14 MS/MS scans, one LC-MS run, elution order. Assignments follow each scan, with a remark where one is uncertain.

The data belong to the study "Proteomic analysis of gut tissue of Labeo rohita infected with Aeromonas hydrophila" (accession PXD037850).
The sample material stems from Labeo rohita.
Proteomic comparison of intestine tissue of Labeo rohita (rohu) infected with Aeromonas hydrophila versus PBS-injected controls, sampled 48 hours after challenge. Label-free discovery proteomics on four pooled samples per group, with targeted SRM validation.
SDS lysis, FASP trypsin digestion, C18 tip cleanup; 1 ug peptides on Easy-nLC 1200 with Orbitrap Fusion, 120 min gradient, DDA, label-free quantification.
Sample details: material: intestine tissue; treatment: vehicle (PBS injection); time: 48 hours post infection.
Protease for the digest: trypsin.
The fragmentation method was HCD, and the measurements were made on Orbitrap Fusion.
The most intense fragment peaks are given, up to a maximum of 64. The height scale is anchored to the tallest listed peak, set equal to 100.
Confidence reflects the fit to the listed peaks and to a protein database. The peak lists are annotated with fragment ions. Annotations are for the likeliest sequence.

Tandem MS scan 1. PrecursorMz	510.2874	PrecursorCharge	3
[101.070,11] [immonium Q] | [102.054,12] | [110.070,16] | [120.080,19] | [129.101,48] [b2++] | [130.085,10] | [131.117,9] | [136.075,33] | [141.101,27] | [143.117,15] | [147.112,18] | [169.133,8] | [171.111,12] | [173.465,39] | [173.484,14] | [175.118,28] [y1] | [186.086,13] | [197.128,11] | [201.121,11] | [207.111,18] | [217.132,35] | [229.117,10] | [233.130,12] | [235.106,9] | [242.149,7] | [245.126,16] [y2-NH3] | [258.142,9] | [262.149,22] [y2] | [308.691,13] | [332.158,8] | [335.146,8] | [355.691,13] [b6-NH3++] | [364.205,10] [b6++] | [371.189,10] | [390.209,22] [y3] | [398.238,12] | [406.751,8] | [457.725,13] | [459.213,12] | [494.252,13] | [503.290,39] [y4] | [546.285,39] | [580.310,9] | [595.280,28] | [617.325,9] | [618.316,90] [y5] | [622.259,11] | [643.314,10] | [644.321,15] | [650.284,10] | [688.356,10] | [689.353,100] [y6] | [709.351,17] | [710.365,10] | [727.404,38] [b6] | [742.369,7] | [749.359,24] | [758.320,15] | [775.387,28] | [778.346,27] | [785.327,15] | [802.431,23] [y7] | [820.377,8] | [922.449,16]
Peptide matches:
1) KKVE[+57.0215]GQLADLQSR (35%)
2) KK[+57.0215]VEGQLADLQSR (25%)
3) [+57.0215]-KKVEGQLADLQSR (10%)
These differ only in where the modification sits.

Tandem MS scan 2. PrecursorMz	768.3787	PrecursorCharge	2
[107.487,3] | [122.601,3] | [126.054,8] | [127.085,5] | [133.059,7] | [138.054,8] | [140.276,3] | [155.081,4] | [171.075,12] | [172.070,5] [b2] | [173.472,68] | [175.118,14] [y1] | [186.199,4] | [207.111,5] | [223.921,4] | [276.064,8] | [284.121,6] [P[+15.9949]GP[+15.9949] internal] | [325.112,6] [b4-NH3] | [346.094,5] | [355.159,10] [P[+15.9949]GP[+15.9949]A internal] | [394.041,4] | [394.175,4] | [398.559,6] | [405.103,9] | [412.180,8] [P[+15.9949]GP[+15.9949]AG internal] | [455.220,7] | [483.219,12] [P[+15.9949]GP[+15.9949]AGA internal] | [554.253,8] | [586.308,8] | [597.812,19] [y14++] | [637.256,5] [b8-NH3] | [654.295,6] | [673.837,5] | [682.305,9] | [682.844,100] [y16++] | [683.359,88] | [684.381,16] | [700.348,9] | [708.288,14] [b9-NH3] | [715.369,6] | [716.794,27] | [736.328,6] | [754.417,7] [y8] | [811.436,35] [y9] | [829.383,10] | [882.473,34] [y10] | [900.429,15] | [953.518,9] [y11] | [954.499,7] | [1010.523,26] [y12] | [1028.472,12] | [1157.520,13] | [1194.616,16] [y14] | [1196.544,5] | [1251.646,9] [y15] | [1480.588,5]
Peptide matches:
1) GNP[+15.9949]GP[+15.9949]AGAAGAP[+15.9949]GPIGAR (70%)

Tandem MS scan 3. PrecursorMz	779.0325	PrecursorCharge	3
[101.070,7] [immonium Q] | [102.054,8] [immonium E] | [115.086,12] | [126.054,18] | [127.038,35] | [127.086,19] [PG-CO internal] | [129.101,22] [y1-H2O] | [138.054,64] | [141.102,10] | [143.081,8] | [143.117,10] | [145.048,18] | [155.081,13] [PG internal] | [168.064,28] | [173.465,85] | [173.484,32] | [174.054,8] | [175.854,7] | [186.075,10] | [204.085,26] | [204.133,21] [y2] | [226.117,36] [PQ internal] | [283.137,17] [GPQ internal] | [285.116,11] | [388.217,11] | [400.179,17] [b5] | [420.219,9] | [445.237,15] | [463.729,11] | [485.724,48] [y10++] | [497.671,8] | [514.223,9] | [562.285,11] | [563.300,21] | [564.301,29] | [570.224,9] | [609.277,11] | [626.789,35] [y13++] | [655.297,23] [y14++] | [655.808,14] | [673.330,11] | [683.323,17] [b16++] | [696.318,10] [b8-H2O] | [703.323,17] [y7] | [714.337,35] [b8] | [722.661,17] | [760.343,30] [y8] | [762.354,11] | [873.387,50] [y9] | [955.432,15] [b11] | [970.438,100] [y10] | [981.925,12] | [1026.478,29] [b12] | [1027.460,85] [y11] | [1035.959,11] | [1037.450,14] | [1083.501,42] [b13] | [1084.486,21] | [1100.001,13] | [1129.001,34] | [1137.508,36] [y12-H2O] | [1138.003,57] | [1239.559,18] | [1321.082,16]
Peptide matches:
1) GDAGVKGEPGSAGPQGPP[+15.9949]GPSGEEGK (40%)

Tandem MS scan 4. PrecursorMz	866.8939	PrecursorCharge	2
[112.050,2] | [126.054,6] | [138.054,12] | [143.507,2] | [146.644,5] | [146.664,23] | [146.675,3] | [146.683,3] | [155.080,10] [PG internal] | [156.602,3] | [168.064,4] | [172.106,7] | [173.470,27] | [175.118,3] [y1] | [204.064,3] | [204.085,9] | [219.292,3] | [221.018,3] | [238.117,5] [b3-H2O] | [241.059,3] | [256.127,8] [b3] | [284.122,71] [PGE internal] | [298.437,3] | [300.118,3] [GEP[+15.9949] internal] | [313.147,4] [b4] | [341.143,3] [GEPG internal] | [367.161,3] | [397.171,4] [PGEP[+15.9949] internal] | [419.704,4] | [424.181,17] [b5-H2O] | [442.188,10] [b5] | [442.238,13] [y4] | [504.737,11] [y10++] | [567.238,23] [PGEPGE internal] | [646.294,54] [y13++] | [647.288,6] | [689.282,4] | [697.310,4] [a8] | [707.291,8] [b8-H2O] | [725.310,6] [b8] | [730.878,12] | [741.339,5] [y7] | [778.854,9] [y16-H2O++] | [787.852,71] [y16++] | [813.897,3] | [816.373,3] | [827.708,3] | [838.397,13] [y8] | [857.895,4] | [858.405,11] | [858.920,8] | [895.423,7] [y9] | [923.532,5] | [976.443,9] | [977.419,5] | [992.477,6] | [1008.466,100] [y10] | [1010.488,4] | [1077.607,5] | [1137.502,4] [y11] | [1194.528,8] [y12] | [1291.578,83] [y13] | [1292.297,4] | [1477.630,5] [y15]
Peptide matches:
1) GTPGEPGEP[+15.9949]GPP[+15.9949]GEP[+15.9949]GPR (70%)

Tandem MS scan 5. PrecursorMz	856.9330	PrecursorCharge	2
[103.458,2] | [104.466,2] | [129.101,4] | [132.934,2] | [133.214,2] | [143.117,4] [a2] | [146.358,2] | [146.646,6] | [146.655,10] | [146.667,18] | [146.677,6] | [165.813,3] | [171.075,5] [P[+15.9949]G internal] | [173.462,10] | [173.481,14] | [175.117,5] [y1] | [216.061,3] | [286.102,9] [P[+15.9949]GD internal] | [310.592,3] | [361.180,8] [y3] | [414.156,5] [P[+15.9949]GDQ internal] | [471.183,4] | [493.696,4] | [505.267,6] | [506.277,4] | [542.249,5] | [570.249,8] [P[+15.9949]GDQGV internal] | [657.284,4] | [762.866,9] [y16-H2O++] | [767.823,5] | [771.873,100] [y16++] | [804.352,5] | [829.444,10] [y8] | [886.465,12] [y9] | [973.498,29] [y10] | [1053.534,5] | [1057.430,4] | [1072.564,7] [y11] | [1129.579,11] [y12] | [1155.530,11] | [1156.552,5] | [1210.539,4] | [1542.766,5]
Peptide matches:
1) GIP[+15.9949]GDQGVSGP[+15.9949]AGVKGER (35%)

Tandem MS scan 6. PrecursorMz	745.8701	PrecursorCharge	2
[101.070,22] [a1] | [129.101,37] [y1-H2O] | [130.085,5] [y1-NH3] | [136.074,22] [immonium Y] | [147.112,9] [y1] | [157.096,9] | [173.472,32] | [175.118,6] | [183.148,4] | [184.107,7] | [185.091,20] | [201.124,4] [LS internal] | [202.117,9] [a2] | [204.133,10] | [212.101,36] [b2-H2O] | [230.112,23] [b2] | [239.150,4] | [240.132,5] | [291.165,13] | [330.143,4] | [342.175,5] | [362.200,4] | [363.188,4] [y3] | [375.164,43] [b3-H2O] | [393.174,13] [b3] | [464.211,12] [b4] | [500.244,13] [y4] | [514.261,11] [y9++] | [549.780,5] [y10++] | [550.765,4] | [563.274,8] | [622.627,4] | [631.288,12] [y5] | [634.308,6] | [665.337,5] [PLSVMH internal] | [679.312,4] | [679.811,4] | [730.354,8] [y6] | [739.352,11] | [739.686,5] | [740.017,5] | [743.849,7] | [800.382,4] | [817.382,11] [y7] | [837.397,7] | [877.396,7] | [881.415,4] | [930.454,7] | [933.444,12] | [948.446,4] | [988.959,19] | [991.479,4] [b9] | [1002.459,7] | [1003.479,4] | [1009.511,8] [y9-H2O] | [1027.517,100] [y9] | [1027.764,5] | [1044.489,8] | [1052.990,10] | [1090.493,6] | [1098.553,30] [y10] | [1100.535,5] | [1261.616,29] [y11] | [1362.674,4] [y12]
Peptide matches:
1) [+57.0215]-ATYAPLSVMHSEK (85%)
Modifications: carbamidomethylation on the N-terminus
Theoretical neutral mass: 1489.7235 Da
Matched intensity: 62%
Order not shown by the fragments: P5-L6, S11-E12

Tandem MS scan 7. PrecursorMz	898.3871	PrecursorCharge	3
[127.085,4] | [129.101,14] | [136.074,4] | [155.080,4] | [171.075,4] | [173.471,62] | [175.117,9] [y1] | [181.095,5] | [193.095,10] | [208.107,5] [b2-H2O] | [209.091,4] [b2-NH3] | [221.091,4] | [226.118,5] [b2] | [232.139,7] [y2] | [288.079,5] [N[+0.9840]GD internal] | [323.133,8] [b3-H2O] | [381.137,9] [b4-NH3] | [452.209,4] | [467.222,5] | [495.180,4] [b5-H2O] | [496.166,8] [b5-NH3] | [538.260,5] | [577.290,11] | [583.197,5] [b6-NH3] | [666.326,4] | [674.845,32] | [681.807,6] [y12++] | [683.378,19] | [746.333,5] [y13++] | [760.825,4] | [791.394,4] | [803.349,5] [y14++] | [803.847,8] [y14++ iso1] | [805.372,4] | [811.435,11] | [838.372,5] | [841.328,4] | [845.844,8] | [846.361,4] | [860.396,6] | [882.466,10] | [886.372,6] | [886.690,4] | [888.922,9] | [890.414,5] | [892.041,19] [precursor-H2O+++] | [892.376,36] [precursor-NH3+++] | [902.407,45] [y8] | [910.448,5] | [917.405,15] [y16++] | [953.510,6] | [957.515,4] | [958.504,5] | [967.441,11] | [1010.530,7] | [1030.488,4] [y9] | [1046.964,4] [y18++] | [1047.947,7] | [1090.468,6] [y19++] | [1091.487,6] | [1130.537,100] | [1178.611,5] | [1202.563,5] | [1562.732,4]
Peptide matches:
1) QPN[+0.9840]GDSC[+57.0215]VDLNEC[+57.0215]TAKPGIC[+57.0215]ENGR selected as M+1 (90%)
Modifications: deamidation on N3, carbamidomethylation on C7, carbamidomethylation on C13 and carbamidomethylation on C20
Theoretical neutral mass: 2691.1323 Da
Matched intensity: 33%
Order not shown by the fragments: Q1-P2, N3-D5, C7-V8, D9-L10, C13-A15, P17-N22

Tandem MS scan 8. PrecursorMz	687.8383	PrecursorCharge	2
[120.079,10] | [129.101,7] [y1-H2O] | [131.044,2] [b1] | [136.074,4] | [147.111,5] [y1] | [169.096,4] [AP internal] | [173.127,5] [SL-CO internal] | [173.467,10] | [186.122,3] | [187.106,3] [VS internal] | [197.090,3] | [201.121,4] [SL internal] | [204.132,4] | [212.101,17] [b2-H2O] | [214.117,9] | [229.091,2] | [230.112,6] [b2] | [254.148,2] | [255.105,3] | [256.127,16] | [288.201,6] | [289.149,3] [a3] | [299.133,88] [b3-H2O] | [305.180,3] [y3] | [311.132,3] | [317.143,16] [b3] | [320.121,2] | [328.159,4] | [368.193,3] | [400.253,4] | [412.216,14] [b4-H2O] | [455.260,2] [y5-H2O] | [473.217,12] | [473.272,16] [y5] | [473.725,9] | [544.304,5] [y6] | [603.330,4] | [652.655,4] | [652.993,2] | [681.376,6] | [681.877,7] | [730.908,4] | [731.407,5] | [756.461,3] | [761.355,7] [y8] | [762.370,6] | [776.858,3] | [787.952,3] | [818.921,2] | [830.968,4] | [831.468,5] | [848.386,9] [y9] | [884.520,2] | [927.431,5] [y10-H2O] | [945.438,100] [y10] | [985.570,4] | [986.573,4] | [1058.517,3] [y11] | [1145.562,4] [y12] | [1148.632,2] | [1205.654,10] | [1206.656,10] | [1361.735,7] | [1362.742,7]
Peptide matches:
1) [+43.0058]-SVSLPSGC[+57.0215]APAGTK (85%)
Modifications: carbamylation on the N-terminus and carbamidomethylation on C8
Theoretical neutral mass: 1373.6609 Da
Matched intensity: 61%
Order not shown by the fragments: G7-C8, P10-A11, G12-T13

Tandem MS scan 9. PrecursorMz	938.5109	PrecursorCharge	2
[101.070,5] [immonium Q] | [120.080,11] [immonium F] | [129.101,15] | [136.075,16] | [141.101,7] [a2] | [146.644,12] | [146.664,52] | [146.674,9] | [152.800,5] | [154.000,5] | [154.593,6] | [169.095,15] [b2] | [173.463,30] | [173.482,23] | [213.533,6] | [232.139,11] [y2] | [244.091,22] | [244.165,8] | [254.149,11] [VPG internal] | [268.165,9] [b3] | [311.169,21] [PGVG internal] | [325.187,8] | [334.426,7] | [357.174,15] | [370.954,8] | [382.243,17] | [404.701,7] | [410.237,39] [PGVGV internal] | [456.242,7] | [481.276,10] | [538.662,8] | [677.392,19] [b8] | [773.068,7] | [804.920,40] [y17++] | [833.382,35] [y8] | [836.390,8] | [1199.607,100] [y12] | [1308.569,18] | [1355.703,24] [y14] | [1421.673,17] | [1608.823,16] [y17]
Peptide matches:
1) APVPGVGVPGLVPGQGFN[+0.9840]GR (75%)

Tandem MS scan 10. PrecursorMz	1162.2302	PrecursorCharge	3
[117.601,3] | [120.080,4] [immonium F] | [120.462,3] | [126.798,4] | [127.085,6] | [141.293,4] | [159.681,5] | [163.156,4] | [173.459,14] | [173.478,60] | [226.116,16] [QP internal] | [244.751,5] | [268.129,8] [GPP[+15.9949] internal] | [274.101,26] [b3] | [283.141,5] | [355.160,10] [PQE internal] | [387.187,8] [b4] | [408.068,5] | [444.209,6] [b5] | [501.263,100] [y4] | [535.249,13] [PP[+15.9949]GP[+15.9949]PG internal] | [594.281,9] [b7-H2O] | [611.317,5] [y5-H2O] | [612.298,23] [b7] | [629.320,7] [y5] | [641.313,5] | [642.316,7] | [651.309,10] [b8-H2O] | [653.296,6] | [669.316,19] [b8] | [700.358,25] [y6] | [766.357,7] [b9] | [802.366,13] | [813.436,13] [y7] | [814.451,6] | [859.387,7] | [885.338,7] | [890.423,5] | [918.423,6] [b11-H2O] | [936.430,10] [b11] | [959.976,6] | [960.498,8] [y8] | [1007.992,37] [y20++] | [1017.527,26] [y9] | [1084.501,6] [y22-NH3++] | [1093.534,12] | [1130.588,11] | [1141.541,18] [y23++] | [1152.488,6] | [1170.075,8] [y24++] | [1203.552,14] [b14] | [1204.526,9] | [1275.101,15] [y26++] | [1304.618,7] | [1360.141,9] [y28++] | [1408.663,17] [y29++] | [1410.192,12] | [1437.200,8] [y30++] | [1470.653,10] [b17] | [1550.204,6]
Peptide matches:
1) SGEIGPAGPP[+15.9949]GP[+15.9949]PGPP[+15.9949]GP[+15.9949]PGPSGGGFDIGFIAQPQEK (10%)
2) SGEIGPAGPP[+15.9949]GP[+15.9949]PGP[+15.9949]PGPP[+15.9949]GPSGGGFDIGFIAQPQEK (10%)
3) SGEIGPAGPP[+15.9949]GPP[+15.9949]GP[+15.9949]PGP[+15.9949]PGPSGGGFDIGFIAQPQEK (10%)
These differ only in where the modification sits.

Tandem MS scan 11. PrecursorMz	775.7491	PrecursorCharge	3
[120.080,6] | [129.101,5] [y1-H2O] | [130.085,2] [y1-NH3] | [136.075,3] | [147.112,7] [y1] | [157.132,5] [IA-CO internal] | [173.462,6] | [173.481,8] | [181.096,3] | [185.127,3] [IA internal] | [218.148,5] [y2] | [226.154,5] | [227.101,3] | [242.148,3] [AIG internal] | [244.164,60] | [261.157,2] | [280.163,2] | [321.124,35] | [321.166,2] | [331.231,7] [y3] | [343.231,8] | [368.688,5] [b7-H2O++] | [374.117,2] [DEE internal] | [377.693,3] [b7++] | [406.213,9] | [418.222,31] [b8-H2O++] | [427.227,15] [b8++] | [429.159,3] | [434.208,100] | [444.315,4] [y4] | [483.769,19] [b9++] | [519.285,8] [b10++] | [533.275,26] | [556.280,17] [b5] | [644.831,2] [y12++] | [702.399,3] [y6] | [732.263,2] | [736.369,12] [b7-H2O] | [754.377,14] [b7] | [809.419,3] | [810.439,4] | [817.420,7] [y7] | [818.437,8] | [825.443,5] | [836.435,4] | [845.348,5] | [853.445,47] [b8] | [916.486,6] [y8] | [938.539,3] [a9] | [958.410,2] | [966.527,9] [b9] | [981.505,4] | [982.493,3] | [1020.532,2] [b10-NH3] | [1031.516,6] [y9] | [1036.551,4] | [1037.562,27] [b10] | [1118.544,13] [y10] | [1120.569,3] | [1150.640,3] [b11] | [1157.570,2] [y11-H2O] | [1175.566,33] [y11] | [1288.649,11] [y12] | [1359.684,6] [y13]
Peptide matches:
1) [+43.0058]-RAEGVPTVIAIGSDVDEEILAK (75%)

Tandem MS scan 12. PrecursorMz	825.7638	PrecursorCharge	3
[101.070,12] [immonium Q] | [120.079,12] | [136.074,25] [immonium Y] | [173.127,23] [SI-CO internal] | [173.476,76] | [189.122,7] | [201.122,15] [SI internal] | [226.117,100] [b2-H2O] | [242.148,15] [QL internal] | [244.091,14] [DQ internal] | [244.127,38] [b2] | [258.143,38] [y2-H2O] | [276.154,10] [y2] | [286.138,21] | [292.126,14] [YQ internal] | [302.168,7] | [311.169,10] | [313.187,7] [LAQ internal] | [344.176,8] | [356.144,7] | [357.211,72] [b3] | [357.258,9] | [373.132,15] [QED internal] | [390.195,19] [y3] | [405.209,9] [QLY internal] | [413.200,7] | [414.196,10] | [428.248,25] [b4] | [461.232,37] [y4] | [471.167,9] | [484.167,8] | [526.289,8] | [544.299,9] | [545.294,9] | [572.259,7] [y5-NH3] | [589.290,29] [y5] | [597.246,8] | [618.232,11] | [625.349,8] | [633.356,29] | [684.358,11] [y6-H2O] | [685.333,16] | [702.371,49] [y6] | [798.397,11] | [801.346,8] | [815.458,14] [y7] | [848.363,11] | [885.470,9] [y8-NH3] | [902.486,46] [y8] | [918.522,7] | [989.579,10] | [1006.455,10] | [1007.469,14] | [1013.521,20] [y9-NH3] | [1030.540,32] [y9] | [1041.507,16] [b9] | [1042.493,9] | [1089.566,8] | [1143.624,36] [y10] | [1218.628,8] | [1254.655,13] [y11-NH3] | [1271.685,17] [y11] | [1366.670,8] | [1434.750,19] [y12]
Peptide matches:
1) [+43.0058]-SILAQEDQLYQLQSILQANEK (90%)
Modifications: carbamylation on the N-terminus
Theoretical neutral mass: 2474.2653 Da
Matched intensity: 67%
Order not shown by the fragments: S1-I2, Q5-L9, E20-K21

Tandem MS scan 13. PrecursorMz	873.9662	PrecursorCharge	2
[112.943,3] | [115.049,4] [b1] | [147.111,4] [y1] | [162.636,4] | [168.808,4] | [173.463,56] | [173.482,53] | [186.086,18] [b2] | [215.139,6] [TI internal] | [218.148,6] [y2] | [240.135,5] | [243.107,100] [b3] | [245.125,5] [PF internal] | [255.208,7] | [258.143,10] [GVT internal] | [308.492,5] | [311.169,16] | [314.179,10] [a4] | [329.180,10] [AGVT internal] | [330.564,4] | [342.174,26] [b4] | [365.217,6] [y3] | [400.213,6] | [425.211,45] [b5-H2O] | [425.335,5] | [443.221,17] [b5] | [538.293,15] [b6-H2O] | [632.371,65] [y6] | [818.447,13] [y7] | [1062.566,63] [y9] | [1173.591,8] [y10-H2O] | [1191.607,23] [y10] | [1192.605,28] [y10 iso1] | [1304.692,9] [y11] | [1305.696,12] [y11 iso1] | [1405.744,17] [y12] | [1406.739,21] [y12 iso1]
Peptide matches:
1) [+43.0058]-AAGVTIEPFWPGLFAK (90%)
Modifications: carbamylation on the N-terminus
Theoretical neutral mass: 1745.9141 Da
Matched intensity: 77%
Order not shown by the fragments: P8-F9, P11-L13

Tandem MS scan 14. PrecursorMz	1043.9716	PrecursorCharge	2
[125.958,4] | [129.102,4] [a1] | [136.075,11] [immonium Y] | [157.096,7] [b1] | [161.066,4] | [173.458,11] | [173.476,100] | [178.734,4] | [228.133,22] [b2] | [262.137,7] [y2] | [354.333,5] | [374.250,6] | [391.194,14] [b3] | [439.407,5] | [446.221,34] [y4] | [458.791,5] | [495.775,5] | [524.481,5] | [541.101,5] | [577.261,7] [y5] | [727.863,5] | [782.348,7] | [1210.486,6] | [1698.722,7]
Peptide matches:
1) [+43.0058]-LAYVSNWGEGWGFMPSDK (40%)